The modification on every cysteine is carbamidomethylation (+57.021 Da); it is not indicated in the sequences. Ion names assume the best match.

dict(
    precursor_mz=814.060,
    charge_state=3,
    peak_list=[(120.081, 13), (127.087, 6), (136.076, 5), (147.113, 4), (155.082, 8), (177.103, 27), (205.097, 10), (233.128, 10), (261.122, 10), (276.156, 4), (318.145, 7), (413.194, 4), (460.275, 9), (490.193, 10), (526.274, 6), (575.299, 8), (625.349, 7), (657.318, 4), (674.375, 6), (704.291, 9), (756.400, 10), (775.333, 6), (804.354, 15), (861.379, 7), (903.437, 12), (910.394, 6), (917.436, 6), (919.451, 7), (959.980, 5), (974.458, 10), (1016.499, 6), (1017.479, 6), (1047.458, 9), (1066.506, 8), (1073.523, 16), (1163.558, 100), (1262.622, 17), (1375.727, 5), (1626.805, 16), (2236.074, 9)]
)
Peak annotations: {"y1 +K": 147.113, "y2 +E": 276.156, "y4 +AL": 460.275, "y5 +D": 575.299, "y6 +V": 674.375, "y8 +ND": 903.437, "y9 +Y": 1066.506, "y10 +P": 1163.558, "y11 +V": 1262.622, "y12 +L": 1375.727, "y17++": 959.980, "y20 +GPY": 2236.074, "b2 +GF": 205.097, "b9-H2O": 910.394, "b10-H2O": 1047.458, "b19-H2O++": 1017.479, "a2": 177.103, "internal-GP-CO": 127.087, "internal-GP": 155.082, "internal-PY-CO": 233.128, "internal-PY": 261.122, "internal-GPY": 318.145, "internal-AGFH": 413.194, "internal-PYND": 490.193, "internal-PYNDVD": 704.291, "immonium F": 120.081, "immonium Y": 136.076}
Match: GFGPYMAGFHLVPYNDVDALEK (firm)
Modified residues: none
Formula: C114H162N26O32S
Organism: Trichoplusia ni
Precursor neutral mass: 2439.158 Da

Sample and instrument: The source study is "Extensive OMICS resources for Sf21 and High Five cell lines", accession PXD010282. Organisms in this study: Spodoptera frugiperda and Trichoplusia ni. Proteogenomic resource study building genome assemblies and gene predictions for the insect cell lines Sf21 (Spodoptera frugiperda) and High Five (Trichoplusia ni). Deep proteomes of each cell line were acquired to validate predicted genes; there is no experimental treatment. Conditions of this sample: strain: High Five; material: cells; extract: tryptic peptides, high pH reversed-phase prefractionated; method: MaxQuant Andromeda peak list, HCD FTMS. Cleavage enzyme: trypsin. Fragment peaks have been charge-reduced to 1+ wherever their charge could be determined.